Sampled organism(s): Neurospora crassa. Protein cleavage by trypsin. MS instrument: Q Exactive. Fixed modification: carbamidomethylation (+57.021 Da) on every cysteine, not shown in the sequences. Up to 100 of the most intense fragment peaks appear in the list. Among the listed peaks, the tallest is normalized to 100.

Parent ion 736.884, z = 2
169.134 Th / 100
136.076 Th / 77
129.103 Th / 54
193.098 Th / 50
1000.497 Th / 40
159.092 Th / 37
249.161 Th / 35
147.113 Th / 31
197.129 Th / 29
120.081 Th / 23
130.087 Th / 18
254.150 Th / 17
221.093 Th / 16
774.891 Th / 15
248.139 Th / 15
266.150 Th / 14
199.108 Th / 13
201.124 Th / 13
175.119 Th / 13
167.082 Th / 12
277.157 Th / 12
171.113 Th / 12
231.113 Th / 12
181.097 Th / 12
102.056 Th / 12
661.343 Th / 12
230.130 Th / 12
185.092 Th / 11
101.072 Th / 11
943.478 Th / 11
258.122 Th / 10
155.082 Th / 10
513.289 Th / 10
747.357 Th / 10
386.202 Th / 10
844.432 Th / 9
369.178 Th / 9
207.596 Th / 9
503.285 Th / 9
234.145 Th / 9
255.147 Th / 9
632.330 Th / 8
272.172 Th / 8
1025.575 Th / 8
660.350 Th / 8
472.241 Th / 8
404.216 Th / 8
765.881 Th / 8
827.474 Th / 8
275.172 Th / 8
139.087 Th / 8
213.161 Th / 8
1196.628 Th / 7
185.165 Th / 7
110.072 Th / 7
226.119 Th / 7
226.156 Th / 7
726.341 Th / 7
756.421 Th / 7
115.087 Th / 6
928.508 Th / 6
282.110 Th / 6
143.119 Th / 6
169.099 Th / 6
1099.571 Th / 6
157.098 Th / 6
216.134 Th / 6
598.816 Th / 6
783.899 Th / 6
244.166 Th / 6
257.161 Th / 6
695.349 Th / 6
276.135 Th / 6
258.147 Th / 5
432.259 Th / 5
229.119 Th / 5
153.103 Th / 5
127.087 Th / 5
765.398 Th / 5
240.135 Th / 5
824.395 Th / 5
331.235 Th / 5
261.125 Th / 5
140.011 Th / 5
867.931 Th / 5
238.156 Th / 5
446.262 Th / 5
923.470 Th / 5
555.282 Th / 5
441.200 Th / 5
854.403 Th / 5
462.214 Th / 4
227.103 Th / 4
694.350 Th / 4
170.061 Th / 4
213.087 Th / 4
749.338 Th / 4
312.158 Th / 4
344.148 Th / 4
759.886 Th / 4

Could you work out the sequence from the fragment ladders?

The neutral mass is 1471.753 Da for the 2+ precursor at m/z 736.884.

We read the y series from the C-terminus, starting from water plus a proton (19.018):
y1 147.113: +128.095 = K
y2 275.172: +128.059 = Q
y3 404.216: +129.044 = E
y4 503.285: +99.069 = V
y5 632.330: +129.045 = E
y6 747.357: +115.027 = D
y8 943.478: +196.121 = a gap, perhaps P + V
y9 1000.497: +57.019 = G
y10 1099.571: +99.074 = V
y11 1196.628: +97.057 = P
Final y -> MH+: 276.13 = a gap, perhaps L/I + Y

Reading, N- to C-terminus: [276.13 Da]PVG[196.121 Da]DEVEQK (unresolved stretches are given as masses).

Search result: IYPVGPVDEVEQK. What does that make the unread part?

276.13 = IY (calculated 276.147)
196.121 = PV (calculated 196.121)
Peptide mass: 1471.756 Da (calculated).

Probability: 99%
Fragment matches:
- imm(Q), 101.072
- imm(E), 102.056
- y1-H2O, 129.103
- y1-NH3, 130.087
- imm(Y), 136.076
- y1, 147.113
- a2, 249.161
- int. PVG, 254.150
- y2-H2O, 257.161
- y2-NH3, 258.147
- y2, 275.172
- b2, 277.157
- int. PVD, 312.158
- int. VDE, 344.148
- int. GPVD, 369.178
- y3-H2O, 386.202
- y3, 404.216
- int. PVDE, 441.200
- y8 2+, 472.241
- y4, 503.285
- y11 2+, 598.816
- y5, 632.330
- y6, 747.357
- y8, 943.478
- y9, 1000.497
- y10, 1099.571
- y11, 1196.628